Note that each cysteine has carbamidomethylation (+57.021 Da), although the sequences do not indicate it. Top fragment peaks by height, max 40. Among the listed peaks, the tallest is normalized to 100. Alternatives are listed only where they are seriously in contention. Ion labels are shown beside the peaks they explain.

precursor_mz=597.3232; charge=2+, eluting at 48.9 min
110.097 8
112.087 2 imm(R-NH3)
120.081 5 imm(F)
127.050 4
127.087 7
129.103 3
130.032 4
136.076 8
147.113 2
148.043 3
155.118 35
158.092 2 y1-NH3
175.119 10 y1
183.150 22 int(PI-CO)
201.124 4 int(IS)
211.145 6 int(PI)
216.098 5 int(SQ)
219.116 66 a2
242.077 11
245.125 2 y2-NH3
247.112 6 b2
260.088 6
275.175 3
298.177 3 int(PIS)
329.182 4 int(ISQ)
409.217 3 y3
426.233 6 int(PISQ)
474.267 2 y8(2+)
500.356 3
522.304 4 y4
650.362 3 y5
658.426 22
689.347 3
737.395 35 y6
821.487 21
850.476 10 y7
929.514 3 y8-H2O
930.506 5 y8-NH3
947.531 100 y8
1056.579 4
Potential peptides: {"M(+15.99)VPISQIFSR": 0.99}
Modified residues: oxidation on M1; Molecular formula: C53H88N14O15S; Calculated mass: 1192.6274 Da; Intensity explained: 68%; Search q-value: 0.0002

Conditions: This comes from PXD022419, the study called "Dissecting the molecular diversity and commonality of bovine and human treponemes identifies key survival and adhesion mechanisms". Proteins were subjected to digestion with trypsin. Instrument: Q Exactive.